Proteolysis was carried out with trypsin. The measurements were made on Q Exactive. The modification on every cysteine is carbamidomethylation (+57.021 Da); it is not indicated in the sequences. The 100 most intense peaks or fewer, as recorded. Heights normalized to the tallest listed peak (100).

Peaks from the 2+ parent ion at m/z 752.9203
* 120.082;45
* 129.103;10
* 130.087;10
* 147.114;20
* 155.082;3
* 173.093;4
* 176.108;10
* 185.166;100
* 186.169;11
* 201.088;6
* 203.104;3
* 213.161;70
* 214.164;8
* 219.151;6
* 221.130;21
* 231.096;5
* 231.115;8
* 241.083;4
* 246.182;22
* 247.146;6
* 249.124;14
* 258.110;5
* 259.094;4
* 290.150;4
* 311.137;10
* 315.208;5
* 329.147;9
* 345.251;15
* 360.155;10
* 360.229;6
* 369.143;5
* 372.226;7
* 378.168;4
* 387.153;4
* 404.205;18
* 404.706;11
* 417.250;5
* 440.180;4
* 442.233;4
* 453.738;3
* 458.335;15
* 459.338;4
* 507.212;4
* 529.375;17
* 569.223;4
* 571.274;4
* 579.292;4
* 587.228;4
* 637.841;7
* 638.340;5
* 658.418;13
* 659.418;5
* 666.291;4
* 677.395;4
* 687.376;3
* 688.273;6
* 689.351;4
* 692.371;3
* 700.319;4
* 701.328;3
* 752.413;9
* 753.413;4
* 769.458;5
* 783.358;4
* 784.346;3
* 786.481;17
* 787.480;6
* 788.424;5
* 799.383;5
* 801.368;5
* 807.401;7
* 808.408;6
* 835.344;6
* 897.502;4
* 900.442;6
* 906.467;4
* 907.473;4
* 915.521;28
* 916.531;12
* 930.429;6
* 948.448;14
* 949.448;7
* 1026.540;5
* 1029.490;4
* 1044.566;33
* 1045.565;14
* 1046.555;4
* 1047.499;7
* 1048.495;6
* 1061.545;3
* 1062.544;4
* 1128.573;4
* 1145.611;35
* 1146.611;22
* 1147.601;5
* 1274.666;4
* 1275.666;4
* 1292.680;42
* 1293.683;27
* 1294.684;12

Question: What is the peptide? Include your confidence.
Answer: IVFTEEQEALVVK (confidence 99%)

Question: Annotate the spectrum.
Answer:
120.08  F immonium
129.10  y1-H2O
130.09  y1-NH3
147.11  y1
173.09  int EA-CO
185.17  a2
186.17  a2 13C
201.09  int EA
213.16  b2
214.16  b2 13C
219.15  int VF-CO
221.13  int FT-CO
231.12  int FT-H2O
241.08  int EE-H2O
246.18  y2
247.15  int VF
249.12  int FT
258.11  int EQ
259.09  int EE
311.14  int QEA-H2O
329.15  int QEA
345.25  y3
360.16  int FTE-H2O
360.23  b3
369.14  int EEQ-H2O
378.17  int FTE
387.15  int EEQ
442.23  int QEAL
458.34  y4
459.34  y4 13C
507.21  int FTEE
529.38  y5
637.84  y11-H2O²⁺
638.34  y11-H2O²⁺ 13C
658.42  y6
659.42  y6 13C
687.38  y12-H2O²⁺
769.46  y7-NH3
786.48  y7
787.48  y7 13C
897.50  y8-H2O
915.52  y8
916.53  y8 13C
1026.54  y9-H2O
1029.49  b9-H2O
1044.57  y9
1045.57  y9 13C
1047.50  b9
1048.50  b9 13C
1128.57  y10-NH3
1145.61  y10
1146.61  y10 13C
1274.67  y11-H2O
1275.67  y11-H2O 13C
1292.68  y11
1293.68  y11 13C
1294.68  y11 13C2